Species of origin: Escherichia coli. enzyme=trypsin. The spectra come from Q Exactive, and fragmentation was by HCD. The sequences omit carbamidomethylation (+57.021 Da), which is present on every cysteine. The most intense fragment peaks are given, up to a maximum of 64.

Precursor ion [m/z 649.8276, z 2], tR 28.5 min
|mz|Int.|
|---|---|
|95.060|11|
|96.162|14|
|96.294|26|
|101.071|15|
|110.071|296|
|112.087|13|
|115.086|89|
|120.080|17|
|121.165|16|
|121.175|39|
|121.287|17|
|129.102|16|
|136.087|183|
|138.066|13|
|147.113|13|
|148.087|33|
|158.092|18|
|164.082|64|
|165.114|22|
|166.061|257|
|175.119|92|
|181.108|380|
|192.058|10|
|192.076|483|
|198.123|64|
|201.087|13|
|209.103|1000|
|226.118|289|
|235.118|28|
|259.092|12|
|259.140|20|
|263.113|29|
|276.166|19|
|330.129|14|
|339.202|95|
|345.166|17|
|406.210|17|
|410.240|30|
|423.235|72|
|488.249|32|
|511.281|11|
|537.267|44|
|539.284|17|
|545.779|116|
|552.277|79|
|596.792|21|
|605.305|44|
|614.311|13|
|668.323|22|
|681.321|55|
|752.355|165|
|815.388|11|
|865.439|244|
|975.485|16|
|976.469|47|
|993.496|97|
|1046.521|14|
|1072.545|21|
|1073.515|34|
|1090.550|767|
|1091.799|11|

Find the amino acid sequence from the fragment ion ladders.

The precursor ion (m/z 649.8276, charge 2+) has a neutral mass of 1297.641 Da.

y series | from C-terminus | start H2O + H+ (19.018):
y1 175.119: +156.101 = R
y2 276.166: +101.047 = T
y3 423.235: +147.069 = F
y4 552.277: +129.042 = E
y5 681.321: +129.044 = E
y6 752.355: +71.034 = A
y7 865.439: +113.084 = L/I
y8 993.496: +128.057 = Q
y9 1090.550: +97.054 = P
Mass difference, last y ion to MH+: 208.10 = maybe A + H; order not shown

Together the steps give <208.10>PQLAEEFTR, with each open stretch written as its mass. Read L as L or I.

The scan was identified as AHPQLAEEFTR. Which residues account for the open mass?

Gap 208.10 -> AH (208.096)
The peptide's calculated mass is 1297.641 Da.

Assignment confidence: 0.99
Peak annotations: 101.071 (imm. Q); 110.071 (imm. H); 112.087 (imm. R-NH3); 120.080 (imm. F); 158.092 (y1-NH3); 175.119 (y1); 181.108 (a2); 198.123 (internal-PQ-CO); 201.087 (internal-AE); 209.103 (b2); 226.118 (internal-PQ); 235.118 (internal-HP); 259.092 (internal-EE); 259.140 (y2-NH3); 276.166 (y2); 330.129 (internal-AEE); 339.202 (internal-PQL); 406.210 (y3-NH3); 410.240 (internal-PQLA); 423.235 (y3); 488.249 (y8-H2O++); 537.267 (y9-NH3++); 539.284 (internal-PQLAE); 545.779 (y9++); 552.277 (y4); 605.305 (y10-H2O++); 614.311 (y10++); 668.323 (internal-PQLAEE); 681.321 (y5); 752.355 (y6); 865.439 (y7); 975.485 (y8-H2O); 976.469 (y8-NH3); 993.496 (y8); 1072.545 (y9-H2O); 1073.515 (y9-NH3); 1090.550 (y9)